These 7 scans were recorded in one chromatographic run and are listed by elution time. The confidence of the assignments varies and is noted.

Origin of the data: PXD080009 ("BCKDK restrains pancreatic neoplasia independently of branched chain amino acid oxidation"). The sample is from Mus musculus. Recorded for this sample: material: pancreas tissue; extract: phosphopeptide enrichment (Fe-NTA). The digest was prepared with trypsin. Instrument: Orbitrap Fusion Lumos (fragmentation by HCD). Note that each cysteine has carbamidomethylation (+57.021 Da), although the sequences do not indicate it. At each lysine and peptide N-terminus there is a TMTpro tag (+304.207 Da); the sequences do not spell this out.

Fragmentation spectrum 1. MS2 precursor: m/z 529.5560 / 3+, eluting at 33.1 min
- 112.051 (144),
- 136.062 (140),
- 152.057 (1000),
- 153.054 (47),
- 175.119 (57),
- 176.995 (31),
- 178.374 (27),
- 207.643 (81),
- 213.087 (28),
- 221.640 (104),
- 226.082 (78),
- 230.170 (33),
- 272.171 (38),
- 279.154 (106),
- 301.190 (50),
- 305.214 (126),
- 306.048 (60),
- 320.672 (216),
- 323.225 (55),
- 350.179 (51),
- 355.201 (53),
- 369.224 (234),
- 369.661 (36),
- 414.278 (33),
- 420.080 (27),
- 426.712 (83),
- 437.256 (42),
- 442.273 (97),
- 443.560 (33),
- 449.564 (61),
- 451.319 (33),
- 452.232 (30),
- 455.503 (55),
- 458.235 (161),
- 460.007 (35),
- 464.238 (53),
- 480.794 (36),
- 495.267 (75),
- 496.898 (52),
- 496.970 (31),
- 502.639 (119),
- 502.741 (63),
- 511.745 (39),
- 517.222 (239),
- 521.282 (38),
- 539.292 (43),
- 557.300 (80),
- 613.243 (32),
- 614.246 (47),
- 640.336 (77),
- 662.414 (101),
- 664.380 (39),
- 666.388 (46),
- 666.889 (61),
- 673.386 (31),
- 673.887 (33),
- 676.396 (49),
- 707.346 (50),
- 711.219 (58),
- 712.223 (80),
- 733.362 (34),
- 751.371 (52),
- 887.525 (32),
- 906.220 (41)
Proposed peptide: HDT[Phospho]PDTS[Phospho]PPR
Confidence: 50%
Not ruled out: HDT[Phospho]PDT[Phospho]SPPR (50%)
These differ only in where the modification sits.
Peak identities (first sequence): 175.119 [y1 +R] | 272.171 [y2 +P] | 369.224 [y3 +P] | 442.273 [b1 +H] | 221.640 [b1++] | 557.300 [b2 +D] | 279.154 [b2++] | 369.661 [b3++ +T[Phospho]] | 751.371 [y7-H3PO4] | 539.292 [b2-H2O] | 640.336 [b3-H3PO4] | 320.672 [b3-H3PO4++] | 426.712 [b5-H3PO4++] | 517.222 [b6-H2O++] | 414.278 [a1] | 496.898 [parent-H3PO4+++] | 305.214 [cleaved tag]

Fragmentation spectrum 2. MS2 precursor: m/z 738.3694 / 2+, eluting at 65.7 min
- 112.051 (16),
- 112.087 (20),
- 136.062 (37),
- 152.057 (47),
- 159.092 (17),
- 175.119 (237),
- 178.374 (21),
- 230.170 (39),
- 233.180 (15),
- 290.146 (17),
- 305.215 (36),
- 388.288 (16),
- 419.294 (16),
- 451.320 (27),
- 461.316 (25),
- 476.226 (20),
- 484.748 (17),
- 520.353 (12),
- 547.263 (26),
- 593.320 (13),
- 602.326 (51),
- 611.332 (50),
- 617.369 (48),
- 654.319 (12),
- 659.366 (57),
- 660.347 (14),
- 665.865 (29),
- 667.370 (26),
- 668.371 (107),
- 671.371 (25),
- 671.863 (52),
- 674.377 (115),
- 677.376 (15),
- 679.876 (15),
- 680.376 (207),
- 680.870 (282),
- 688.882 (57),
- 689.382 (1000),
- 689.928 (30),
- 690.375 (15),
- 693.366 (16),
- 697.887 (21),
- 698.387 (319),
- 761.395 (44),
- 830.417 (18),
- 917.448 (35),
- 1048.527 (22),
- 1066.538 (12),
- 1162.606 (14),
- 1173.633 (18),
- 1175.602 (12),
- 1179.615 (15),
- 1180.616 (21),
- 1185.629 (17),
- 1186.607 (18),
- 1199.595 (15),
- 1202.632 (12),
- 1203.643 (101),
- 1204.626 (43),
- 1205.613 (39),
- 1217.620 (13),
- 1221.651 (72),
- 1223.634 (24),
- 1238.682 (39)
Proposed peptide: RSS[Phospho]TLAWDR
Confidence: 85%
Not ruled out: RS[Phospho]STLAWDR (15%)
These differ only in where the modification sits.
Peak identities (first sequence): 175.119 [y1 +R] | 290.146 [y2 +D] | 476.226 [y3 +W] | 547.263 [y4 +A] | 660.347 [y5 +L] | 761.395 [y6 +T] | 461.316 [b1 +R] | 830.417 [y7-H3PO4] | 917.448 [y8-H3PO4] | 617.369 [b3-H3PO4] | 1203.643 [b8-H3PO4] | 602.326 [b8-H3PO4++] | 520.353 [a2] | 689.382 [parent-H3PO4++] | 112.087 [imm R-NH3] | 159.092 [imm W] | 305.215 [cleaved tag]

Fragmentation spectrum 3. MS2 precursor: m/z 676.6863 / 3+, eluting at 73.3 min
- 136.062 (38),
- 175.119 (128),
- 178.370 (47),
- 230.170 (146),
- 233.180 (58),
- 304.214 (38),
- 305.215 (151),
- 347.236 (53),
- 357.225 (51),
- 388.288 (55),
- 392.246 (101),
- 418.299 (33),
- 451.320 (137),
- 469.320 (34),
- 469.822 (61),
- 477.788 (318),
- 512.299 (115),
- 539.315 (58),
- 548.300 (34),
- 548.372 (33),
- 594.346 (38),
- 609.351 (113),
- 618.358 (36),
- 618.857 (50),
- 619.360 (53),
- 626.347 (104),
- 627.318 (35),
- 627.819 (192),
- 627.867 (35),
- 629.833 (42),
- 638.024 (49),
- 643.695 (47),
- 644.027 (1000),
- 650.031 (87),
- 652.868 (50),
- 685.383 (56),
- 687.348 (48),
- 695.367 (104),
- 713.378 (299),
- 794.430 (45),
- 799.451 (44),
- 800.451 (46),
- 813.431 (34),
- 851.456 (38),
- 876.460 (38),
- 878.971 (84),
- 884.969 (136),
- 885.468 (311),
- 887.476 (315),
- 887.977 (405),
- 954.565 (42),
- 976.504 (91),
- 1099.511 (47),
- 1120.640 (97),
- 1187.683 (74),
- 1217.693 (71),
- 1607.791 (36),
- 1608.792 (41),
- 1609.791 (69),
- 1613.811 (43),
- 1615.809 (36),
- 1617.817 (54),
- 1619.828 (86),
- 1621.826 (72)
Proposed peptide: SFSSPPS[Phospho]PSYKR
Confidence: 99%
Peak identities: 175.119 [y1 +R] | 304.214 [y2++ +K] | 954.565 [y5 +PSY] | 477.788 [y5++] | 392.246 [b1 +S] | 539.315 [b2 +F] | 626.347 [b3 +S] | 713.378 [b4 +S] | 512.299 [y6-H3PO4++] | 1120.640 [y7-H3PO4] | 1217.693 [y8-H3PO4] | 609.351 [y8-H3PO4++] | 652.868 [y9-H3PO4++] | 695.367 [b4-H2O] | 976.504 [b7-H3PO4] | 685.383 [a4] | 644.027 [parent-H3PO4+++] | 305.215 [cleaved tag]

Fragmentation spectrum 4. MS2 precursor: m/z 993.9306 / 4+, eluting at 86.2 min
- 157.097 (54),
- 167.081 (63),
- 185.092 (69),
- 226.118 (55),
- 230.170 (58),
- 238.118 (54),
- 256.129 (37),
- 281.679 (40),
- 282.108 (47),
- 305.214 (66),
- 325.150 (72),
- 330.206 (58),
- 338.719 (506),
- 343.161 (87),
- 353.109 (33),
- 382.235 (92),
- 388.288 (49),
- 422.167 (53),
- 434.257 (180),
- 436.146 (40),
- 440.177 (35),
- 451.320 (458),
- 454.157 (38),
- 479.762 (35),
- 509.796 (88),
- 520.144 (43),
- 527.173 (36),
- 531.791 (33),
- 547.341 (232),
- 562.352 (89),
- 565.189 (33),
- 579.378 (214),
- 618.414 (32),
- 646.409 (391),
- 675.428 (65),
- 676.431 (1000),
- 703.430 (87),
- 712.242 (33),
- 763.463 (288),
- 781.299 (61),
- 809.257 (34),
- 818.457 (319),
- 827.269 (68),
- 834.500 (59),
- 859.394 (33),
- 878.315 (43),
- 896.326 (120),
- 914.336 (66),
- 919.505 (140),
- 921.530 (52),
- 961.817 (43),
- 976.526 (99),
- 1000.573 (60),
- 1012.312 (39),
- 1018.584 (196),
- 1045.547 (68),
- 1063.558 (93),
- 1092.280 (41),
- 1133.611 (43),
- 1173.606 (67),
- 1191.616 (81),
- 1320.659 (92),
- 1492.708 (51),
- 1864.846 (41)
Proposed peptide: ELVGDTGSQEGDNEQPS[Phospho]GS[Phospho]ETEEDPSASPQK
Confidence: 50%
Not ruled out: ELVGDTGSQEGDNEQPSGS[Phospho]ET[Phospho]EEDPSASPQK (25%); ELVGDTGSQEGDNEQPS[Phospho]GSET[Phospho]EEDPSASPQK (25%)
These differ only in where the modification sits.
Peak identities (first sequence): 451.320 [y1 +K] | 579.378 [y2 +Q] | 676.431 [y3 +P] | 338.719 [y3++] | 763.463 [y4 +S] | 382.235 [y4++] | 834.500 [y5 +A] | 921.530 [y6 +S] | 1018.584 [y7 +P] | 509.796 [y7++] | 1133.611 [y8 +D] | 434.257 [b1 +E] | 547.341 [b2 +L] | 646.409 [b3 +V] | 703.430 [b4 +G] | 818.457 [b5 +D] | 919.505 [b6 +T] | 976.526 [b7 +G] | 1063.558 [b8 +S] | 1191.616 [b9 +Q] | 1320.659 [b10 +E] | 1492.708 [b12 +GD] | 562.352 [y2-NH3] | 281.679 [y2-NH3++] | 330.206 [y3-NH3++] | 1000.573 [y7-H2O] | 1045.547 [b8-H2O] | 1173.606 [b9-H2O] | 618.414 [a3] | 157.097 [internal VG] | 167.081 [internal PS-H2O] | 185.092 [internal PS] | 226.118 [internal QP] | 238.118 [internal PSA-H2O] | 256.129 [internal PSA] | 343.161 [internal PSAS] | 305.214 [cleaved tag]

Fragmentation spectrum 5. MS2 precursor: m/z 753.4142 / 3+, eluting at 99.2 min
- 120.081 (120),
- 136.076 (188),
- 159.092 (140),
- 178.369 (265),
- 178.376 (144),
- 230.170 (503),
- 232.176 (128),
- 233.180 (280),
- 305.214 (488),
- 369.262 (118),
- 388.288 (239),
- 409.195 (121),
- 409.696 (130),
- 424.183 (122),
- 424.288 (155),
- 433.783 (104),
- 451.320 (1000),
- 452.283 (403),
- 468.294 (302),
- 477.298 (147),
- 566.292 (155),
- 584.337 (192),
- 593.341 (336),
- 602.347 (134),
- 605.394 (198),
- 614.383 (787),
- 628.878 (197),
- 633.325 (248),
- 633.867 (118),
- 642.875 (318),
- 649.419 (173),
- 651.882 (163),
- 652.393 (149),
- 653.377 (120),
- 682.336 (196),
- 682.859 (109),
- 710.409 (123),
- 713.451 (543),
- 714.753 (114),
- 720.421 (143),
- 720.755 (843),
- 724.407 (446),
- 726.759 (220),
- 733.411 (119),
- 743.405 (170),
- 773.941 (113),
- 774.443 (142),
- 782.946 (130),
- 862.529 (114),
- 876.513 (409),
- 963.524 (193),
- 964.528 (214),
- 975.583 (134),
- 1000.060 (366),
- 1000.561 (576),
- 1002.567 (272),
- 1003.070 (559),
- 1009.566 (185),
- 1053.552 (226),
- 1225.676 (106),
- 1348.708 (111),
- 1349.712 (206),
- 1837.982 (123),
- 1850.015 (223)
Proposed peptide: KES[Phospho]YSVYVYK
Confidence: 90%
Not ruled out: KESYS[Phospho]VYVYK (10%)
These differ only in where the modification sits.
Peak identities (first sequence): 451.320 [y1 +K] | 614.383 [y2 +Y] | 713.451 [y3 +V] | 876.513 [y4 +Y] | 975.583 [y5 +V] | 1225.676 [y7 +YS] | 369.262 [b1++ +K] | 433.783 [b2++ +E] | 468.294 [b3-H3PO4++] | 593.341 [b5-H3PO4++] | 633.325 [b5-H2O++] | 642.875 [b6-H3PO4++] | 682.859 [b6-H2O++] | 724.407 [b7-H3PO4++] | 773.941 [b8-H3PO4++] | 720.755 [parent-H3PO4+++] | 136.076 [imm Y] | 305.214 [cleaved tag] | 774.443 [b8-H3PO4++ iso1]

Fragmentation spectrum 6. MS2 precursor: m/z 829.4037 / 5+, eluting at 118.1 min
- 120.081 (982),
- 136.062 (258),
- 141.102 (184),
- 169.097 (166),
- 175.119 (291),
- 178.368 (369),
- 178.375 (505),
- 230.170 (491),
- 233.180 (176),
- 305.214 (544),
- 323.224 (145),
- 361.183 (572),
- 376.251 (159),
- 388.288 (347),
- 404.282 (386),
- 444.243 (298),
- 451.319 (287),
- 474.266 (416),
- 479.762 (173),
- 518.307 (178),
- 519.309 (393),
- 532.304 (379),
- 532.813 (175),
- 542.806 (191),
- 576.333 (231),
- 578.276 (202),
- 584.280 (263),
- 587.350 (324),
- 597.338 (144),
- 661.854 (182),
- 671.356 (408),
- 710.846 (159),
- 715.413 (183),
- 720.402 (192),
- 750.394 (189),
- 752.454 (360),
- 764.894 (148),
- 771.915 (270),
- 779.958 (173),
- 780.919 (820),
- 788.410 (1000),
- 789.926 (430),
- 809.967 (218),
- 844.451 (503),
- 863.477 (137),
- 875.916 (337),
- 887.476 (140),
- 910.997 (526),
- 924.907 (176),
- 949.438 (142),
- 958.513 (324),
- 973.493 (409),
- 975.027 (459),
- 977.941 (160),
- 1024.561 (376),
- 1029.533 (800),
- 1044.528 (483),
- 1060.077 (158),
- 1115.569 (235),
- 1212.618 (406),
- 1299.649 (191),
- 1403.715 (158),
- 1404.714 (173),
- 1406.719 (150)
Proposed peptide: VDGPDVALKDSDQVAQS[Phospho]DGEESPAAEEQLLGER
Confidence: 60%
Not ruled out: VDGPDVALKDSDQVAQSDGEES[Phospho]PAAEEQLLGER (40%)
These differ only in where the modification sits.
Peak identities (first sequence): 175.119 [y1 +R] | 361.183 [y3 +GE] | 474.266 [y4 +L] | 587.350 [y5 +L] | 715.413 [y6 +Q] | 844.451 [y7 +E] | 973.493 [y8 +E] | 1044.528 [y9 +A] | 1115.569 [y10 +A] | 1212.618 [y11 +P] | 1299.649 [y12 +S] | 404.282 [b1 +V] | 519.309 [b2 +D] | 576.333 [b3 +G] | 788.410 [b5 +PD] | 887.476 [b6 +V] | 958.513 [b7 +A] | 752.454 [b9++ +LK] | 809.967 [b10++ +D] | 910.997 [b12++ +SD] | 975.027 [b13++ +Q] | 1024.561 [b14++ +V] | 1060.077 [b15++ +A] | 141.102 [internal PA-CO] | 169.097 [internal PA] | 750.394 [internal KDSD] | 305.214 [cleaved tag]

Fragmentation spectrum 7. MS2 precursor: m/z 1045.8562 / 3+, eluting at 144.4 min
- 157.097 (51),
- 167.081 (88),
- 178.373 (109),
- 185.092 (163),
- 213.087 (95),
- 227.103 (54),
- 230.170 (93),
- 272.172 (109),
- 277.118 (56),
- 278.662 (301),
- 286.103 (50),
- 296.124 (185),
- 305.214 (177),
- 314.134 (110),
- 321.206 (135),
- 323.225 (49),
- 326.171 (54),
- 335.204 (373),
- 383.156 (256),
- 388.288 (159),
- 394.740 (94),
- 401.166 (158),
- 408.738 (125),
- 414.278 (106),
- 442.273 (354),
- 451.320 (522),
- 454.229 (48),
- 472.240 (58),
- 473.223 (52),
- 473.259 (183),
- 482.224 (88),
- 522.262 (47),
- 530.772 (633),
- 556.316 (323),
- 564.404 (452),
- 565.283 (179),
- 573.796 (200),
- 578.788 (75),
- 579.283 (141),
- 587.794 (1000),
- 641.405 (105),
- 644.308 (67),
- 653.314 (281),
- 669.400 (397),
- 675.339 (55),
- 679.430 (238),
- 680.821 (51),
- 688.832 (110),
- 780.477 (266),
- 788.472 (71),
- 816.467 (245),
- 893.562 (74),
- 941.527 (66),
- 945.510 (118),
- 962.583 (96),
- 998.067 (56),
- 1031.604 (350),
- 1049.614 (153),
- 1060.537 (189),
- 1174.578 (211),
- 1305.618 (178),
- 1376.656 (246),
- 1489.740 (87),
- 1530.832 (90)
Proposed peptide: HNLFEDNMALPSESVSS[Phospho]LTDLK
Confidence: 80%
Not ruled out: HNLFEDNMALPSESVS[Phospho]SLTDLK (15%)
These differ only in where the modification sits.
Peak identities (first sequence): 451.320 [y1 +K] | 564.404 [y2 +L] | 679.430 [y3 +D] | 780.477 [y4 +T] | 893.562 [y5 +L] | 442.273 [b1 +H] | 556.316 [b2 +N] | 278.662 [b2++] | 669.400 [b3 +L] | 335.204 [b3++] | 816.467 [b4 +F] | 408.738 [b4++] | 945.510 [b5 +E] | 473.259 [b5++] | 1060.537 [b6 +D] | 530.772 [b6++] | 1174.578 [b7 +N] | 587.794 [b7++] | 1305.618 [b8 +M] | 653.314 [b8++] | 1376.656 [b9 +A] | 688.832 [b9++] | 1489.740 [b10 +L] | 962.583 [y6-H3PO4] | 1049.614 [y7-H3PO4] | 522.262 [b6-NH3++] | 578.788 [b7-H2O++] | 579.283 [b7-NH3++] | 644.308 [b8-H2O++] | 414.278 [a1] | 641.405 [a3] | 788.472 [a4] | 157.097 [internal PS-CO] | 167.081 [internal PS-H2O] | 185.092 [internal PS] | 277.118 [internal FE] | 296.124 [internal PSE-H2O] | 314.134 [internal PSE] | 401.166 [internal PSES] | 305.214 [cleaved tag]